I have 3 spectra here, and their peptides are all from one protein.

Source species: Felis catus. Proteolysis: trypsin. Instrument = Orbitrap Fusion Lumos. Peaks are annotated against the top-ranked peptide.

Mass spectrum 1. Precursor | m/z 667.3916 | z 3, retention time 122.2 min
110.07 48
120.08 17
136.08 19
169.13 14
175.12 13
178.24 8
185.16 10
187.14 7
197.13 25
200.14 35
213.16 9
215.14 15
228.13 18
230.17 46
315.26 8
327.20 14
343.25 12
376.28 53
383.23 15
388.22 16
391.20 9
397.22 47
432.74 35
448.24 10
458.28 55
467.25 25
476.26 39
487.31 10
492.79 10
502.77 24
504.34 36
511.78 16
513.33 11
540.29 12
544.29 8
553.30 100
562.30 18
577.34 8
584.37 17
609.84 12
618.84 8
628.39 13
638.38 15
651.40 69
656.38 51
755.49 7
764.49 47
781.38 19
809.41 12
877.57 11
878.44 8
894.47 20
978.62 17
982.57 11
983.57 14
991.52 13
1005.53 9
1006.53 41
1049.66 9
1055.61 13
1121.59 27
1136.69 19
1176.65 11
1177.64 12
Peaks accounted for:
- 376.28: y1 +K[TMT6plex]
- 504.34: y2 +Q
- 651.40: y3 +F
- 764.49: y4 +L
- 877.57: y5 +L
- 978.62: y6 +T
- 1049.66: y7 +A
- 1136.69: y8 +S
- 343.25: b1 +[TMT6plex]-L
- 458.28: b2 +D
- 656.38: b4 +PT
- 397.22: b5++ +H
- 432.74: b6++ +A
- 476.26: b7++ +S
- 511.78: b8++ +A
- 562.30: b9++ +T
- 618.84: b10++ +L
- 487.31: y2-NH3
- 638.38: b4-H2O
- 388.22: b5-H2O++
- 467.25: b7-H2O++
- 502.77: b8-H2O++
- 553.30: b9-H2O++
- 609.84: b10-H2O++
- 315.26: a1
- 628.39: a4
- 187.14: internal-TL-CO
- 197.13: internal-TL-H2O
- 215.14: internal-TL
- 110.07: Imm-H
- 120.08: Imm-F
- 230.17: tag ion
Top candidate: [TMT6plex]-LDPTHASATLLFQK[TMT6plex]
Estimated confidence: secure, 99%

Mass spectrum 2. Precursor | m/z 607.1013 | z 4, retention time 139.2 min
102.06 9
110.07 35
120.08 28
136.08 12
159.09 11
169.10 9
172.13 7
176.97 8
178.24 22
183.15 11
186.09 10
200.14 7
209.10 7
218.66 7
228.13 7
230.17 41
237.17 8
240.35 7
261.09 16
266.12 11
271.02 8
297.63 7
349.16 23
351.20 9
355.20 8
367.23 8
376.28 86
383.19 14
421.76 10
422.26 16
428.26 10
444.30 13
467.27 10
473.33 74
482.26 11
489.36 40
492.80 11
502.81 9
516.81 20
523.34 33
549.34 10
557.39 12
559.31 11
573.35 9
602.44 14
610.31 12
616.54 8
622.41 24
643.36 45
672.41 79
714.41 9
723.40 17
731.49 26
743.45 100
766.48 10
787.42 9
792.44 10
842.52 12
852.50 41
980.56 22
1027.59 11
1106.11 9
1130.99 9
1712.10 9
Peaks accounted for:
- 376.28: y1 +K[TMT6plex]
- 523.34: y2 +F
- 622.41: y3 +V
- 852.50: y5 +TE
- 980.56: y6 +Q
- 559.31: y7++ +H
- 643.36: y9++ +PA
- 792.44: y12++ +ANL
- 444.30: b2 +[TMT6plex]-TL
- 557.39: b3 +L
- 672.41: b4 +D
- 743.45: b5 +A
- 842.52: b6 +V
- 1027.59: b8 +AN
- 367.23: y4-H2O++
- 714.41: b12-H2O++
- 169.10: internal-PA
- 186.09: internal-AN
- 200.14: internal-NL-CO
- 209.10: internal-AH
- 228.13: internal-NL
- 266.12: internal-HQ
- 102.06: Imm-E
- 110.07: Imm-H
- 120.08: Imm-F
- 230.17: tag ion
Top candidate: [TMT6plex]-TLLDAVANLPAHQTEVFK[TMT6plex]
Estimated confidence: secure, 99%

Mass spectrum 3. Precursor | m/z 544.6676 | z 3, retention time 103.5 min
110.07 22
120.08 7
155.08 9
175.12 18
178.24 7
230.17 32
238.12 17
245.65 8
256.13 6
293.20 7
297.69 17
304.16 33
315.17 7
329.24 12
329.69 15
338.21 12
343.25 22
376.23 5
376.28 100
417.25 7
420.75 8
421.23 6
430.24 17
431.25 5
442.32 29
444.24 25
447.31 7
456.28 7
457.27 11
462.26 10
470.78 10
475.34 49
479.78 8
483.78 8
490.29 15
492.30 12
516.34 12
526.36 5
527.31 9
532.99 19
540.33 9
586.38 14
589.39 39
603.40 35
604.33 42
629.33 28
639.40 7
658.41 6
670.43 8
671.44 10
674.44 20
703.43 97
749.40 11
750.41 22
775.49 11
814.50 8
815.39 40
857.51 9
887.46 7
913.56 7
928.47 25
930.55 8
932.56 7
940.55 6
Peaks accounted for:
- 376.28: y1 +K[TMT6plex]
- 475.34: y2 +V
- 603.40: y3 +Q
- 674.44: y4 +A
- 775.49: y5 +T
- 329.24: b1 +[TMT6plex]-V
- 442.32: b2 +L
- 589.39: b3 +F
- 703.43: b4 +N
- 857.51: b6 +PG
- 586.38: y3-NH3
- 814.50: y6-H2O
- 456.28: y7-H2O++
- 940.55: b7-H2O
- 238.12: internal-PGT-H2O
- 256.13: internal-PGT
- 120.08: Imm-F
- 230.17: tag ion
Top candidate: [TMT6plex]-VLFNPGTAQVK[TMT6plex]
Estimated confidence: secure, 99%

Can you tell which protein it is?
Xanthine dehydrogenase/oxidase (XDH, Q9MYW6).

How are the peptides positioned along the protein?
TLLDAVANLPAHQTEVFK (309-326), VLFNPGTAQVK (438-448), LDPTHASATLLFQK (537-550).

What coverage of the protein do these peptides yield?
Covered residues: 43/1331 (3%).